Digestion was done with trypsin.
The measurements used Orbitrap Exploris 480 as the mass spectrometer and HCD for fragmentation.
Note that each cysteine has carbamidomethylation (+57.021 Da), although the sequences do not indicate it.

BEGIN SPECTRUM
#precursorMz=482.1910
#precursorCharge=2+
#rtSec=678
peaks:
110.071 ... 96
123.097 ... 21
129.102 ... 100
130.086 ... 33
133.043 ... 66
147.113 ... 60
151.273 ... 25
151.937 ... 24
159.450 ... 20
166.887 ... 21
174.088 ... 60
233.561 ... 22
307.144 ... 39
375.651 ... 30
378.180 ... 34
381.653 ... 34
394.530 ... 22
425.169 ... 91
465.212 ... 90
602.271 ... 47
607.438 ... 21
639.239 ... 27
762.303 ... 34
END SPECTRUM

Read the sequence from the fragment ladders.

Precursor at m/z 482.1910 and 2+, hence neutral mass 962.367 Da.

In the y series, reading runs from the C-terminus and begins at water plus a proton (19.018):
y1 147.113: +128.095 = K
y2 307.144: +160.031 = C(+57.02)
y3 378.180: +71.036 = A
y4 465.212: +87.032 = S
y5 602.271: +137.059 = H
y6 762.303: +160.032 = C(+57.02)
From the last y ion up to MH+: 201.07 = a gap that may be N + S (this step gives no order)

Combined: (201.07 Da)CHSACK. These steps give only the mass of each gap.

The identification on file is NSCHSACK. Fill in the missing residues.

Gap 201.07 -> NS (201.075)
Peptide mass: 962.370 Da (calculated).

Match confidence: almost certain
Explained peaks: 147.11: y_1, 307.14: y_2, 378.18: y_3, 465.21: y_4, 602.27: y_5, 762.30: y_6, 381.65: y_6²⁺, 425.17: y_7²⁺, 129.10: y_1-H2O, 130.09: y_1-NH3, 174.09: a_2, 110.07: immonium H, 133.04: immonium C(cam)